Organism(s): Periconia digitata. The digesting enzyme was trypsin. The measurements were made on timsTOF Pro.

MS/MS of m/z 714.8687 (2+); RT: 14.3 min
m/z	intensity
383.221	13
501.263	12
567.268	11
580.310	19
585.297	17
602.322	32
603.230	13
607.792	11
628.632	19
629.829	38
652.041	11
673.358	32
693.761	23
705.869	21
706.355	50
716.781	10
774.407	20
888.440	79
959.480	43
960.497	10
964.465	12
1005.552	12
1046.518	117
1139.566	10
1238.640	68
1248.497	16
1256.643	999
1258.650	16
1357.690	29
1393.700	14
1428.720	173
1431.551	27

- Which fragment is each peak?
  [(602.322, "y6"), (673.358, "y7 +A"), (774.407, "y8 +T"), (888.440, "y9 +N"), (959.480, "y10 +A"), (1046.518, "y11 +S"), (580.310, "y12++ +I"), (1256.643, "y13 +P"), (1357.690, "y14 +T"), (383.221, "b4"), (585.297, "y6-NH3"), (1238.640, "y13-H2O"), (1139.566, "b13-H2O"), (705.869, "precursor-H2O++"), (706.355, "precursor-NH3++")]

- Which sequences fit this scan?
  #1 ATPISANTATASAPR, confident

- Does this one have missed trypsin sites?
  No missed cleavages.